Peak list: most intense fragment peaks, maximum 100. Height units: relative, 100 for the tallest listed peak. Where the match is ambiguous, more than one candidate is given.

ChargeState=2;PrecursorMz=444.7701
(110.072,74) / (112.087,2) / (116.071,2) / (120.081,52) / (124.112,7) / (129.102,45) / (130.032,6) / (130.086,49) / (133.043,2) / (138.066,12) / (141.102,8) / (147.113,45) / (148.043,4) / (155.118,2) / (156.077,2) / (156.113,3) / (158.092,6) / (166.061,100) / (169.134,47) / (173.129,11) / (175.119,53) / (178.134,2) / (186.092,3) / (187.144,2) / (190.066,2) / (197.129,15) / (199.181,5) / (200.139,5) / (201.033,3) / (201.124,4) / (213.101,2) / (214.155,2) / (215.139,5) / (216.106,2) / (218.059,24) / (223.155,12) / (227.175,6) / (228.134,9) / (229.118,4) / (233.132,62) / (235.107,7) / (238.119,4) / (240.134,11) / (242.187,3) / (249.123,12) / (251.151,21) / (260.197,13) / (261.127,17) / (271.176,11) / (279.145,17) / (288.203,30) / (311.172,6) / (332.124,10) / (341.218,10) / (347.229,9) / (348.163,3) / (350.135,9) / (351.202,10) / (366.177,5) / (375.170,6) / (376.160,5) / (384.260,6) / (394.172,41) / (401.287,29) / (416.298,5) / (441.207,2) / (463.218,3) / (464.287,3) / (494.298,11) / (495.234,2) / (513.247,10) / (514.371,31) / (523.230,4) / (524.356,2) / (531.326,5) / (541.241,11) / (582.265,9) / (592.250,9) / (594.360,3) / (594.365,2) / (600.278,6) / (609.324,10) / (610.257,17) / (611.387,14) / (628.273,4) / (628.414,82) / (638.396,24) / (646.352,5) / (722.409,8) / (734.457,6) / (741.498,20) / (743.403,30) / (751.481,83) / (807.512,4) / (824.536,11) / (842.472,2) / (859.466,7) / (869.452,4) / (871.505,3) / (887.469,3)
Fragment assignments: 175.119 (y1 +R) | 288.203 (y2 +L) | 401.287 (y3 +L) | 514.371 (y4 +L) | 628.414 (y5 +N) | 741.498 (y6 +L) | 261.127 (b2 +M[+15.9949]L) | 375.170 (b3 +N) | 158.092 (y1-17) | 271.176 (y2-17) | 384.260 (y3-17) | 611.387 (y5-17) | 197.129 (b2-64) | 311.172 (b3-64) | 233.132 (a2) | 341.218 (internal LNL) | 112.087 (immonium R-17)
ID: M[+15.9949]LNLLLR, probability 0.99
Mods: oxidation on M1; Theoretical neutral mass: 887.5263 Da; Error: -0.7 ppm; Intensity explained: 28%; Cleavages seen: 6 of 6

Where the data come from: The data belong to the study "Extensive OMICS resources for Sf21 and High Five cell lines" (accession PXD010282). Species in the dataset: Spodoptera frugiperda and Trichoplusia ni. The sample: strain: Sf21; material: cells; extract: tryptic peptides, high pH reversed-phase prefractionated; method: MaxQuant Andromeda peak list, HCD FTMS. The enzyme used for digestion was trypsin. Note that fragments of known charge are reported as if singly charged.